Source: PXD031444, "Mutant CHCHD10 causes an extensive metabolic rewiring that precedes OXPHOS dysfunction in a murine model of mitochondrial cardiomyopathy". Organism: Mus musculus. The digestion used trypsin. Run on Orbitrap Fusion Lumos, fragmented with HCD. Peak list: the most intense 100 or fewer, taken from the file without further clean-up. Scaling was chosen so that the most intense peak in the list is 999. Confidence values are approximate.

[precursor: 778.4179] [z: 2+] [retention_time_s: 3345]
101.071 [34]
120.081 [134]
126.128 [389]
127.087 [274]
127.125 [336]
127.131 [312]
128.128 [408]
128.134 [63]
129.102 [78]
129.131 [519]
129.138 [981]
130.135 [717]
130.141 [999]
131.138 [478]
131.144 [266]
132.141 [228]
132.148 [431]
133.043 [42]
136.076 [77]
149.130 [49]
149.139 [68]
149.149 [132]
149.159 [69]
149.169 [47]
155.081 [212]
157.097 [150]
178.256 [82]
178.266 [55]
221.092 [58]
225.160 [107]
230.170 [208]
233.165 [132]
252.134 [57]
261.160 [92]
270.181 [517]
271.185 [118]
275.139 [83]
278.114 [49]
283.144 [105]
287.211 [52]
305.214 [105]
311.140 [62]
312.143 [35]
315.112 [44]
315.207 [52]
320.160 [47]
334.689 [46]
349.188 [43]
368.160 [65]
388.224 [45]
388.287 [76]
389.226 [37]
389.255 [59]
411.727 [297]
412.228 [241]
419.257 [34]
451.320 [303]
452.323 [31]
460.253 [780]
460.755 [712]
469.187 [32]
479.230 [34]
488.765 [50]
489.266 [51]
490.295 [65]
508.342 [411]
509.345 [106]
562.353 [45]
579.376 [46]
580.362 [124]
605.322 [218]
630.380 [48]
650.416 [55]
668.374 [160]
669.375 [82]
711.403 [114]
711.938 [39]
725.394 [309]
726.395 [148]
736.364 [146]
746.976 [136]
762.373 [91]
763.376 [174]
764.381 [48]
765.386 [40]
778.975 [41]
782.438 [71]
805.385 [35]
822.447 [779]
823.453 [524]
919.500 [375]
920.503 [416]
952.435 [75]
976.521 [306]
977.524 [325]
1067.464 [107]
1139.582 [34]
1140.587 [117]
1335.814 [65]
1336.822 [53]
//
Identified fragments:
  451.320 y1
  508.342 y2
  668.374 y3
  725.394 y4
  822.447 y5
  919.500 y6
  460.253 y6(2+)
  976.521 y7
  488.765 y7(2+)
  1139.582 y8
  157.097 b2
  270.181 b3
  127.087 internal GP-CO
  155.081 internal GP
  221.092 internal YG
  233.165 internal LF-CO
  252.134 internal GPP
  261.160 internal LF
  283.144 internal FY-CO
  311.140 internal FY
  315.112 internal PGC[+57.0215]
  368.160 internal FYG
  469.187 internal PPGC[+57.0215]G
  120.081 immonium F
  133.043 immonium C(cam)
  136.076 immonium Y
  305.214 cleaved tag
  126.128 tag reporter
  127.125 tag reporter
  127.131 tag reporter
  128.128 tag reporter
  128.134 tag reporter
  129.131 tag reporter
  129.138 tag reporter
  130.135 tag reporter
  130.141 tag reporter
  131.138 tag reporter
  131.144 tag reporter
  132.141 tag reporter
  132.148 tag reporter
  271.185 b3 13C
  452.323 y1 13C
  460.755 y6(2+) 13C
  489.266 y7(2+) 13C
  509.345 y2 13C
  669.375 y3 13C
  726.395 y4 13C
  823.453 y5 13C
  920.503 y6 13C
  977.524 y7 13C
Putative peptide: GVLFYGPPGC[+57.0215]GK[+304.2071], near certain
PTMs: carbamidomethylation on C10 and a TMTpro tag on K12 | Chemical formula: C66[13C]7H111N15[15N]2O18S | Precursor error: +1.5 ppm | Bonds covered: 10 of 11 | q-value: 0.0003 | Protein match: Transitional endoplasmic reticulum ATPase (Vcp, Q01853) | Residues: 513-524 | Species: Mus musculus | Order taken from the database: G1-V2